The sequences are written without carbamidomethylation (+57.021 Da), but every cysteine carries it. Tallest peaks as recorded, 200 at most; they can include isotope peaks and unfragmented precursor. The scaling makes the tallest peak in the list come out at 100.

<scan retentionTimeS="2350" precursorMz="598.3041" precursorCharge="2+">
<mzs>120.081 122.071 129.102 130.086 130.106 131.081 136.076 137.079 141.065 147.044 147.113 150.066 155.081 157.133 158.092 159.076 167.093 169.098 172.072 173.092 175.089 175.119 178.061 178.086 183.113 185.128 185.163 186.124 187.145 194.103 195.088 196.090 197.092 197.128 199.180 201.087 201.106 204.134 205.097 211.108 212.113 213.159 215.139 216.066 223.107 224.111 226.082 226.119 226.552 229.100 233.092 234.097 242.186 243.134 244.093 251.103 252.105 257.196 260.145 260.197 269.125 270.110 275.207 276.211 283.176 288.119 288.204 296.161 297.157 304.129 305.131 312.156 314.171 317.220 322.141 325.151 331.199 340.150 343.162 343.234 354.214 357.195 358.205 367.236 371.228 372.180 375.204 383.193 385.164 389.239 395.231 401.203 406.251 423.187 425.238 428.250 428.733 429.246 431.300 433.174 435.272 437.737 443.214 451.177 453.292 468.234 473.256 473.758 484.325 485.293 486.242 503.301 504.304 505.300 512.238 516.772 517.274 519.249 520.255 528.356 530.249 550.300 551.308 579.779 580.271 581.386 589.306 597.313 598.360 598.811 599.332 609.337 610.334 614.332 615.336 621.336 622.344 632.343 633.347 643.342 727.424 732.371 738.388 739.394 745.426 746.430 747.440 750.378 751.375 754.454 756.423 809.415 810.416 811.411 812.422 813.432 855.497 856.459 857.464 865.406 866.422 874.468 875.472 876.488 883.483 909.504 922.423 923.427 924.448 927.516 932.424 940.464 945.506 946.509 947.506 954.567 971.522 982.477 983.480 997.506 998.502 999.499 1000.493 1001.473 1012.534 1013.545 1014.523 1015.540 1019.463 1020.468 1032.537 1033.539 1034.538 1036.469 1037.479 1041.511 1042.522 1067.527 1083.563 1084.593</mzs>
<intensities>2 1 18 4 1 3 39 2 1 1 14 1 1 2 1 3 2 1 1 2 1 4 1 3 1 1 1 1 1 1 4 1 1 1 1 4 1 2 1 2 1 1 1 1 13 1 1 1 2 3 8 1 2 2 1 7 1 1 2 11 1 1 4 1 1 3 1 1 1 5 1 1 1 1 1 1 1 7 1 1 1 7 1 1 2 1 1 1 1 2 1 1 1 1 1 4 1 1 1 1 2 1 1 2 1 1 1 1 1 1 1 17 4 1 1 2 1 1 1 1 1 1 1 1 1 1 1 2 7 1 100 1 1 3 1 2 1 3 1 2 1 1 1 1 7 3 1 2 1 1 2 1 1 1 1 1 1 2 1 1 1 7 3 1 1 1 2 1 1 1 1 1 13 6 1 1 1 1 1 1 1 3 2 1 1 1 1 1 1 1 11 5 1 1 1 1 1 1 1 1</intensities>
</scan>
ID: YSAELEPMKK
ID confidence: confident
Formula: C53H86N12O17S
Mass error: -1.5 ppm
Matched intensity: 51%
Bonds covered: 9 of 9
Cleavage: one end was not made by the enzyme
Order not shown by the fragments: none
Ions assigned: 129.102: y1-H2O, 130.086: y1-NH3, 130.106: y1-H2O isotope, 131.081: internal SA-CO, 136.076: immonium Y, 137.079: immonium Y isotope, 141.065: internal SA-H2O, 147.113: y1, 159.076: internal SA, 173.092: internal AE-CO, 201.087: internal AE, 201.106: internal PM-CO, 215.139: internal EL-CO, 223.107: a2, 224.111: a2 isotope, 229.100: internal PM, 233.092: b2-H2O, 234.097: b2-H2O isotope, 243.134: internal EL, 251.103: b2, 252.105: b2 isotope, 257.196: y2-H2O, 270.110: internal SAE-H2O, 275.207: y2, 276.211: y2 isotope, 288.119: internal SAE, 296.161: internal AEL-H2O, 304.129: b3-H2O, 305.131: b3-H2O isotope, 314.171: internal AEL, 322.141: b3, 357.195: internal PMK, 401.203: internal SAEL, 406.251: y3, 423.187: a4, 428.733: y7-H2O++, 433.174: b4-H2O, 437.737: y7++, 443.214: internal AELE, 451.177: b4, 473.256: y8++, 473.758: y8++ isotope, 485.293: y4-H2O, 503.301: y4, 504.304: y4 isotope, 516.772: y9++, 517.274: y9++ isotope, 614.332: y5-H2O, 615.336: y5-H2O isotope, 632.343: y5, 633.347: y5 isotope, 745.426: y6, 746.430: y6 isotope, 856.459: y7-H2O, 857.464: y7-H2O isotope, 874.468: y7, 875.472: y7 isotope, 945.506: y8, 946.509: y8 isotope, 947.506: y8 2nd isotope, 1014.523: y9-H2O, 1032.537: y9, 1033.539: y9 isotope, 1034.538: y9 2nd isotope

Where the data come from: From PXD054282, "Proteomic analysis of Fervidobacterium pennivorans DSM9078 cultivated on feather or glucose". Source species: Fervidobacterium pennivorans DSM 9078. Experimental condition: strain: DSM 9078; genome: CP003260. The protein sample was treated with trypsin for digestion. Data acquired on Orbitrap Exploris 480.